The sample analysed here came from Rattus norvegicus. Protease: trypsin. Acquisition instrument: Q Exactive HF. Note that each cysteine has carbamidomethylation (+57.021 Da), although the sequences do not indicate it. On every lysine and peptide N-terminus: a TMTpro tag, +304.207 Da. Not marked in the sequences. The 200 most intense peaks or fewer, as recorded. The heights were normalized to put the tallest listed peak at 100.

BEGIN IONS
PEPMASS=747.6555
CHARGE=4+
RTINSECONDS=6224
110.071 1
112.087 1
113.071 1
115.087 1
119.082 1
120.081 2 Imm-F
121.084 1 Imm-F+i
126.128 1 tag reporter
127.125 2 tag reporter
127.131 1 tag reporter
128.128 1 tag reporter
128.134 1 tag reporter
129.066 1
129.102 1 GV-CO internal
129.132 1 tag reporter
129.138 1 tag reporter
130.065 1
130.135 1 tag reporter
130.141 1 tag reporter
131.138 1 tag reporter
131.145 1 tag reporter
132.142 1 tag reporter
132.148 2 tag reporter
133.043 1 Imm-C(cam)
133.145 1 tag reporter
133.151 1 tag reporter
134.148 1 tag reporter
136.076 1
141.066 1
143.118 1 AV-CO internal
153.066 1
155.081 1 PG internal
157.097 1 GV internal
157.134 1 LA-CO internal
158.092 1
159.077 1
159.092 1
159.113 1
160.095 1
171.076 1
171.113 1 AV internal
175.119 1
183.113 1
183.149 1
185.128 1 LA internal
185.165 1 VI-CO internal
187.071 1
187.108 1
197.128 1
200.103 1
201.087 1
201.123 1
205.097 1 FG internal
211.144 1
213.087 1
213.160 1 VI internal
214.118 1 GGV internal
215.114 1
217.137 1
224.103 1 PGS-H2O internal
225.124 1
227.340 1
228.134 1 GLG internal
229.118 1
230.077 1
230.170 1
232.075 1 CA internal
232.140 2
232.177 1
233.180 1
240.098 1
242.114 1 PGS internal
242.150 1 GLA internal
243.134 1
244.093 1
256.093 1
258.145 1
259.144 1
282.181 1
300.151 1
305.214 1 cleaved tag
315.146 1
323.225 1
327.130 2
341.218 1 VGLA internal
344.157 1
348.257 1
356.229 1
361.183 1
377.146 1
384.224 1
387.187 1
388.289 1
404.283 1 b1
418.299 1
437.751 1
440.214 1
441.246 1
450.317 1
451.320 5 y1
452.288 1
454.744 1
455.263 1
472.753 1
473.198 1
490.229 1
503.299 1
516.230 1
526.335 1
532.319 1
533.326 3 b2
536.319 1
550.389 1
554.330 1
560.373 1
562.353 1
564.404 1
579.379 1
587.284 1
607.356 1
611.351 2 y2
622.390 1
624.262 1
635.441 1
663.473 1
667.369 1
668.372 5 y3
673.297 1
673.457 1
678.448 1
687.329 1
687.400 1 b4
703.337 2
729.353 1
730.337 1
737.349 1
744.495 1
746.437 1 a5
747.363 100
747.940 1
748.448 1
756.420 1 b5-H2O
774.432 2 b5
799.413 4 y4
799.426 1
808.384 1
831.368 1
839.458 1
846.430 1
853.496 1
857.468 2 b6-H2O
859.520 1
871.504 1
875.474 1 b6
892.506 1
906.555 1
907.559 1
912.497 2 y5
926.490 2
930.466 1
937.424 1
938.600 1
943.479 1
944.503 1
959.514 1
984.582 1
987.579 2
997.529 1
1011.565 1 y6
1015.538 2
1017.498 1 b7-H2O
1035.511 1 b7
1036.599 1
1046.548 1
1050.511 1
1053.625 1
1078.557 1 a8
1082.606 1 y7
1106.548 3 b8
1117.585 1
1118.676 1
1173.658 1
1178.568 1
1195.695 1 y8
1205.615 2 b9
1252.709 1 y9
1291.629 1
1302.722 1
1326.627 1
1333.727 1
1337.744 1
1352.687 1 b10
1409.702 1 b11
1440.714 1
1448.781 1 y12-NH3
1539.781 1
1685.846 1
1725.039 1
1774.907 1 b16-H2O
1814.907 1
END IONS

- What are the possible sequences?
  VEPGSTCAVFGLGGVGLAVIMGCK
Chance of being right: 99%

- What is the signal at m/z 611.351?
  m/z: 611.351 | Ion: y2 | Description: the last 2 residues (CK), charge 1+

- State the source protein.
  Alcohol dehydrogenase class-3 (Adh5, P12711), residues 189 to 212 (shared; other genes: 1).